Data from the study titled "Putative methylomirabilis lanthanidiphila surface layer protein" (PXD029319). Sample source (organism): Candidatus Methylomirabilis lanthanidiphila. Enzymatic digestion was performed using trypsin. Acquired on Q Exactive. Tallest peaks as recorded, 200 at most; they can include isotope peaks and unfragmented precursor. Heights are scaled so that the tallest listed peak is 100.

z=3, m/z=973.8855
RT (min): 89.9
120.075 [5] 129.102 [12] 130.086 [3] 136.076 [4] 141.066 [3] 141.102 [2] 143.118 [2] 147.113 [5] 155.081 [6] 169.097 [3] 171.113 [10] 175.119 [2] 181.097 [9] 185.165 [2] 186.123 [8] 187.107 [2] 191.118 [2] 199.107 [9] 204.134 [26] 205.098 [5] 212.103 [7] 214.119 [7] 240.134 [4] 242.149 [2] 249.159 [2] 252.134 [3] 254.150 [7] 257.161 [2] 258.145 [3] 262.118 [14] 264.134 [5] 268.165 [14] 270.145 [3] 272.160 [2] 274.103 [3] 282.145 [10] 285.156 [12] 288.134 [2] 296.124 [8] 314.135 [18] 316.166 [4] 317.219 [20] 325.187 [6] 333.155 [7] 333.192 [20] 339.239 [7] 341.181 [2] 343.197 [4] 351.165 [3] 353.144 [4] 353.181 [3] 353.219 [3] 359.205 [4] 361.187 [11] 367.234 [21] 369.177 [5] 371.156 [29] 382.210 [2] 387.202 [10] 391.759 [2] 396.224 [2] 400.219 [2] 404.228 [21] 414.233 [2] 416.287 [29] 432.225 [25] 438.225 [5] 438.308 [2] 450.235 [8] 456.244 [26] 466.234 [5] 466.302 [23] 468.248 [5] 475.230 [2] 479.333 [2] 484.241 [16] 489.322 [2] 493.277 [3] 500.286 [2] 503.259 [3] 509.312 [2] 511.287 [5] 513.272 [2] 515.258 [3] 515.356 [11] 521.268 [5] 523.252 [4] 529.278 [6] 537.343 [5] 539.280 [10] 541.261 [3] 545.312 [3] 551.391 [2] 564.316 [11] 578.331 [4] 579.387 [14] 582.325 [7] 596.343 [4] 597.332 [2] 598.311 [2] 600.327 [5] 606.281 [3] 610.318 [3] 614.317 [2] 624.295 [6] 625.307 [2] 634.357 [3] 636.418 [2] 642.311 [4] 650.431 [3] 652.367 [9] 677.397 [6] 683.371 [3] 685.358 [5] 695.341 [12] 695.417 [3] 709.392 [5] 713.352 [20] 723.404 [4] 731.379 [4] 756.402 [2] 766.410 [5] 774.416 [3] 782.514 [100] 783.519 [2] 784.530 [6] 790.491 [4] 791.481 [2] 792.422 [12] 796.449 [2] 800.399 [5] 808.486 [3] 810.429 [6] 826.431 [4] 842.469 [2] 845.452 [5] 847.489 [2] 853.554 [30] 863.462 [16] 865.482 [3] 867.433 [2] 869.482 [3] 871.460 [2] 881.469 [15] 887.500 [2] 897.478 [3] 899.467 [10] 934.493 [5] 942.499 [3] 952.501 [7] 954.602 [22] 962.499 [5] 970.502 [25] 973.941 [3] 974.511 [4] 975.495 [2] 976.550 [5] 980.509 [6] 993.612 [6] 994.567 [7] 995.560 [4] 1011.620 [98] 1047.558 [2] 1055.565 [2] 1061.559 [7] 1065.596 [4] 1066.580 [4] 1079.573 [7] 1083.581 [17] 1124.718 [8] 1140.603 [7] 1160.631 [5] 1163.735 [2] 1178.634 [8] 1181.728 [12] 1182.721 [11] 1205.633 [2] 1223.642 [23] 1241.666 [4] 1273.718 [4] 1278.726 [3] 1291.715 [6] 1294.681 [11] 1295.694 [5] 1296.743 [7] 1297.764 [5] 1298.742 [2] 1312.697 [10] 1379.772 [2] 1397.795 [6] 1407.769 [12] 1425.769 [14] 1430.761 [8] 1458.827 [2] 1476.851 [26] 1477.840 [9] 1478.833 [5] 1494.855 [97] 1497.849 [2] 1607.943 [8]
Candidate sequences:
1) FGGVAPT[Dehydrated]TSVALGTALPTDGIGTAPGLVVIGK (prob. 0.30)
2) FGGVAPTT[Dehydrated]SVALGTALPTDGIGTAPGLVVIGK (prob. 0.30)
3) FGGVAPTTS[Dehydrated]VALGTALPTDGIGTAPGLVVIGK (prob. 0.20)
The site of the modification is ambiguous.
Protein's organism: Candidatus Methylomirabilis
Ions assigned (first sequence):
  147.113 y1+
  204.134 y2+
  317.219 y3+
  416.287 y4+
  515.356 y5+
  782.514 y8+
  391.759 y8++
  853.554 y9+
  954.602 y10+
  1011.620 y11+
  1124.718 y12+
  1181.728 y13+
  1296.743 y14+
  1397.795 y15+
  1494.855 y16+
  1607.943 y17+
  205.098 b2+
  262.118 b3+
  361.187 b4+
  432.225 b5+
  529.278 b6+
  713.352 b8+
  800.399 b9+
  899.467 b10+
  970.502 b11+
  1083.581 b12+
  1140.603 b13+
  1241.666 b14+
  1312.697 b15+
  1425.769 b16+
  129.102 y1-H2O+
  130.086 y1-NH3+
  186.123 y2-H2O+
  187.107 y2-NH3+
  993.612 y11-H2O+
  1278.726 y14-H2O+
  1379.772 y15-H2O+
  1476.851 y16-H2O+
  695.341 b8-H2O+
  952.501 b11-H2O+
  1223.642 b14-H2O+
  1294.681 b15-H2O+
  1407.769 b16-H2O+
  333.192 a4+
  404.228 a5+
  942.499 a11+
  141.102 internal AP-CO
  143.118 internal VA-CO
  155.081 internal PG
  169.097 internal AP
  171.113 internal VA
  181.097 internal PT[Dehydrated]
  199.107 internal PT
  214.119 internal GGV
  240.134 internal SVA-H2O
  242.149 internal ALG
  252.134 internal APT[Dehydrated]
  254.150 internal LGT-H2O
  258.145 internal SVA
  264.134 internal PT[Dehydrated]T-H2O
  268.165 internal VAP
  270.145 internal TAP
  272.160 internal LGT
  274.103 internal TDG
  282.145 internal PT[Dehydrated]T
  285.156 internal GGVA
  296.124 internal PTD-H2O
  314.135 internal PTD
  325.187 internal GVAP
  343.197 internal ALGT
  353.181 internal APT[Dehydrated]T
  367.234 internal PGLV
  369.177 internal PT[Dehydrated]TS
  371.156 internal PTDG
  466.302 internal PGLVV
  468.248 internal PT[Dehydrated]TSV
  484.241 internal PTDGI
  539.280 internal PT[Dehydrated]TSVA
  541.261 internal PTDGIG
  579.387 internal PGLVVI
  783.519 y8+ isotope
  1182.721 y13+ isotope
  1295.694 b15-H2O+ isotope